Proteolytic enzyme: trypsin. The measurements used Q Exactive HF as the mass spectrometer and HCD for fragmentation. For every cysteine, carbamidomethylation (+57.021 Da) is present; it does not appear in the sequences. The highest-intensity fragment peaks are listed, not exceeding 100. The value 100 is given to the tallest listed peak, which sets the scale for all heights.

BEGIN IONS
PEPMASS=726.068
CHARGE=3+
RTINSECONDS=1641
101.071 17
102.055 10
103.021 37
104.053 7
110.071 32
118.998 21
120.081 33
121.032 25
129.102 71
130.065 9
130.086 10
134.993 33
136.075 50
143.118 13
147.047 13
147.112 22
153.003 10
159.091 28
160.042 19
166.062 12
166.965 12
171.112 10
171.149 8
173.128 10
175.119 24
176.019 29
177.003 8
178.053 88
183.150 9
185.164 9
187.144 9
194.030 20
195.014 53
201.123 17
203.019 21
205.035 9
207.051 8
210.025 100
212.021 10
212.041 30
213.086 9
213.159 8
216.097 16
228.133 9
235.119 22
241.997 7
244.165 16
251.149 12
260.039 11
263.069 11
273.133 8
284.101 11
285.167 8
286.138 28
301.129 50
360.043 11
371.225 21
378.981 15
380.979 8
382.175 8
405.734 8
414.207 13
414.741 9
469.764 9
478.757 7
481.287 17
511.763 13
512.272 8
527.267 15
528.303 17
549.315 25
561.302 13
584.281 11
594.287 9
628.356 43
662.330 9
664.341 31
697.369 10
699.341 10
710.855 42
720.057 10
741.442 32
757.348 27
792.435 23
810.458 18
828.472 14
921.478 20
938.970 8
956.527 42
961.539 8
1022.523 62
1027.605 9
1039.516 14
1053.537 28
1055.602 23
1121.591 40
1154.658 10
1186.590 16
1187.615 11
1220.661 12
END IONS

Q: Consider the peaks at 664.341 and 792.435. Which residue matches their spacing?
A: The match is lysine (K): gap 128.094, residue mass 128.095.

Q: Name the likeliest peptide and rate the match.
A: RQPVFISQVVTEKDFLNR
How sure: 99%
Other possibilities: nothing close

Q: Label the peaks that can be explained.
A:
immonium Q: 101.071
immonium E: 102.055
immonium F: 120.081
y1: 175.119
b2: 285.167
b6²⁺: 371.225
b7-H2O²⁺: 405.734
b7²⁺: 414.741
b8-H2O²⁺: 469.764
b4: 481.287
y8²⁺: 511.763
b9²⁺: 528.303
y4: 549.315
y9²⁺: 561.302
b5: 628.356
y5: 664.341
parent-H2O³⁺: 720.057
b6: 741.442
y6: 792.435
b7-H2O: 810.458
b7: 828.472
y7: 921.478
b8: 956.527
y8: 1022.523
a9: 1027.605
b9: 1055.602
y9: 1121.591
b10: 1154.658
y10: 1220.661

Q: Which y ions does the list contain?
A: y1, y4, y5, y6, y7, y8, y9 and y10.